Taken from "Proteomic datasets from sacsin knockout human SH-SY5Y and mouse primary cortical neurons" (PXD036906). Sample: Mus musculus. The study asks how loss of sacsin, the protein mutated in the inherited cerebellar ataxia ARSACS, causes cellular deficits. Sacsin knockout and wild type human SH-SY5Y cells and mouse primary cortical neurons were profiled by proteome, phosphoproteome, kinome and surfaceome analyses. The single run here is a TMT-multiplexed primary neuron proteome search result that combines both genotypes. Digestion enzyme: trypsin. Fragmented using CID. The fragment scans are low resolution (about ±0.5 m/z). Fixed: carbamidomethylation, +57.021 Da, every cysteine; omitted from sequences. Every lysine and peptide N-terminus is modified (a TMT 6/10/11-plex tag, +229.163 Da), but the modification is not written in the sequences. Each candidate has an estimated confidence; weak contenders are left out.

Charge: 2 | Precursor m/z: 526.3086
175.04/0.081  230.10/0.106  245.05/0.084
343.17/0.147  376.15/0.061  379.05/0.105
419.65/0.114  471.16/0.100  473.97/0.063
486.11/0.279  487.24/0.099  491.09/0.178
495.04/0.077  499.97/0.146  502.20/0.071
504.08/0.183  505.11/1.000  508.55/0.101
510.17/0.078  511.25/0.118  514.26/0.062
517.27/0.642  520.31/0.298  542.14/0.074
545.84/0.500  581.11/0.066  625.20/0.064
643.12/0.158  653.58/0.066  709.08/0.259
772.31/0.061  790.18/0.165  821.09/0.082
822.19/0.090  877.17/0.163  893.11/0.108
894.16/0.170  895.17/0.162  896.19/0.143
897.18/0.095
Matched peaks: 175.04 (y(1)+ +R), 510.17 (y(4)+ +TFS), 581.11 (y(5)+ +A), 709.08 (y(6)+ +Q), 343.17 (b(1)+ +L), 471.16 (b(2)+ +Q), 542.14 (b(3)+ +A), 643.12 (b(4)+ +T), 790.18 (b(5)+ +F), 877.17 (b(6)+ +S), 625.20 (b(4)-H2O+), 772.31 (b(5)-H2O+), 514.26 (a(3)+), 517.27 (prec-H2O++)
Peptide: LQATFSR [near certain]
Elemental formula: C44[13C]4H79N12[15N]O13 | Calculated mass: 1050.6025 Da | Explained intensity: 32% | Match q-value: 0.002 | Organism: Mus musculus | Measured neutral mass: 1050.603 Da | Order not shown by the fragments: none